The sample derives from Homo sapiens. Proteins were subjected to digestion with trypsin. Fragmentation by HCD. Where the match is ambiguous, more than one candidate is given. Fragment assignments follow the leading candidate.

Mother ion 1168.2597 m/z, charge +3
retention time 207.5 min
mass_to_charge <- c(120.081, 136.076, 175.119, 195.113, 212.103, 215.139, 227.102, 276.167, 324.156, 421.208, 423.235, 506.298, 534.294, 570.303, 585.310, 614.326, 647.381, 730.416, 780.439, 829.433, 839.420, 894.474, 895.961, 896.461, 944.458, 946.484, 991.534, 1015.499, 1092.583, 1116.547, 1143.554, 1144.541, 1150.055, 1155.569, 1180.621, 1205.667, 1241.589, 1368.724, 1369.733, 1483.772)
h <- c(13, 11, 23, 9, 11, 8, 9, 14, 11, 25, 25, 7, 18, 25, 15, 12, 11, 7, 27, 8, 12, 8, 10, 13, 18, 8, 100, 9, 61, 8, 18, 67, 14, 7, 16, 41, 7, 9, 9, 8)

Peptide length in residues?
30 residues in total.

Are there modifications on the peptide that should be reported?
Yes, as follows: deamidation on N8.

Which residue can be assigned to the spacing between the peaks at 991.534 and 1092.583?
Peak-to-peak difference 101.049; matches threonine (T), residue mass 101.048.

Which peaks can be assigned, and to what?
mz,ion
991.534,y8
1144.541,b10
1092.583,y9
1205.667,y10
780.439,y6
570.303,y4
421.208,internal EPPP
423.235,y3
175.119,y1
944.458,b8
534.294,internal PPPEL
585.310,b5
276.167,y2
896.461,b16 2+ M+1
120.081,imm F
839.420,b15 2+
212.103,internal PN
136.076,imm Y
324.156,internal EPP
895.961,b16 2+
1369.733,y11 M+1
227.102,internal EP
1015.499,b9
195.113,internal PP
1368.724,y11
215.139,internal LT
829.433,b7
946.484,b17 2+
894.474,y7
1116.547,a10
1241.589,b11

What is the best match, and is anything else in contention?
VNSQRPFN(+0.98)AEPPPELLTENYITPNPIFFTR
Match confidence: 98%